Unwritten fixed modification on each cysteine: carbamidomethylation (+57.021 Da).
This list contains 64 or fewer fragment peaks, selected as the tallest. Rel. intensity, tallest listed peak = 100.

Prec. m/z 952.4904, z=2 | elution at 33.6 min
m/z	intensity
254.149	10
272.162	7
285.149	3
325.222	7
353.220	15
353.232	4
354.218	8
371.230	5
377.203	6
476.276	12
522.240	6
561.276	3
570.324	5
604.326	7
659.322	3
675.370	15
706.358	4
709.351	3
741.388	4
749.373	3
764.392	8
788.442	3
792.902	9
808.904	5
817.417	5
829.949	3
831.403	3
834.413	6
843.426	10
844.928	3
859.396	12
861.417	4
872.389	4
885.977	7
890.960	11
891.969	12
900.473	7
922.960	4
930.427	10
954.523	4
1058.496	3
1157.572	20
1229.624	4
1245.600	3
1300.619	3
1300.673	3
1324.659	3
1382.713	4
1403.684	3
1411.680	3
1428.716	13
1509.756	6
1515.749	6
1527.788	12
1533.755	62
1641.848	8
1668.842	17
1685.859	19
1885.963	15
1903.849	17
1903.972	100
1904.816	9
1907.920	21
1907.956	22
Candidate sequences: {"ALSVPCSDSKAIAQVGTIS": "99%"}
Modified residues: only the fixed ones
Elemental formula: C80H138N22O29S
Monoisotopic mass: 1902.9721 Da
Precursor mass error: -3.1 ppm
Backbone bonds with an ion: 9 of 18
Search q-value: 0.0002
Protein: Chaperonin GroEL (groEL, P0A6F7)
Location: 133-151
Observed mass: 1902.966 Da
Stretches of unproven order: A1-S3, P5-A11, I18-S19
Fragment assignments:
| m/z | ion |
|---|---|
| 1903.972 | parent |
| 1533.755 | y15 |
| 1685.859 | b17 |
| 1668.842 | b17-NH3 |
| 675.370 | y7 |
| 353.220 | b4-H2O |
| 1428.716 | b14 |
| 1527.788 | b15 |
| 476.276 | y5 |
| 890.960 | b18-H2O++ |
| 843.426 | b17++ |
| 254.149 | b3-H2O |
| 792.902 | b16++ |
| 764.392 | b15++ |
| 272.162 | b3 |
| 604.326 | y6 |
| 1515.749 | y15-H2O |
| 834.413 | b17-H2O++ |
| 1509.756 | b15-H2O |
| 377.203 | y4 |
| 371.230 | b4 |
| 706.358 | b14-NH3++ |
| 1229.624 | b12 |
| 788.442 | y8 |
| 1300.673 | b13 |
| 1411.680 | b14-NH3 |

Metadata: The study's record names Saccharomyces cerevisiae and Escherichia coli str. K-12 substr. W3110. The sample was digested using trypsin. Data acquired on Bruker Daltonics timsTOF series.